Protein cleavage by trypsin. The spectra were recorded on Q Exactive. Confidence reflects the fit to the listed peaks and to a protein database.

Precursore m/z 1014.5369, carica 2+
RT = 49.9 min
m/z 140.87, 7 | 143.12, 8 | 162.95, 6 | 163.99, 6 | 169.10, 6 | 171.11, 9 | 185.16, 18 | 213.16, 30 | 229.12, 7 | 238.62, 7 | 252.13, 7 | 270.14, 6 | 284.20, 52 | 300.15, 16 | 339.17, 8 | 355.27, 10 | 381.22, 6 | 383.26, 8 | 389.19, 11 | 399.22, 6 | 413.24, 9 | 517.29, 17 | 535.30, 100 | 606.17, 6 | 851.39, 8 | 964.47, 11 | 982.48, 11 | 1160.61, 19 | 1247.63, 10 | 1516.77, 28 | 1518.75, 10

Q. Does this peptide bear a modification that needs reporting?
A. No, nothing to report.

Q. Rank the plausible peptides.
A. VIAVEPATSPVLSGGDPGPHK (prob. 99%)

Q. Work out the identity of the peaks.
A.
m/z 381.22: y3
m/z 535.30: y5
m/z 851.39: y9
m/z 964.47: y10
m/z 1160.61: y12
m/z 1247.63: y13
m/z 1516.77: y16
m/z 213.16: b2
m/z 284.20: b3
m/z 383.26: b4
m/z 185.16: a2
m/z 355.27: a4
m/z 143.12: AV-CO internal
m/z 169.10: PA internal
m/z 171.11: AV internal
m/z 229.12: VE internal
m/z 252.13: PGP internal
m/z 270.14: PAT internal
m/z 300.15: AVE internal
m/z 389.19: PGPH internal
m/z 413.24: IAVE internal

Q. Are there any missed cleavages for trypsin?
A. The peptide contains none.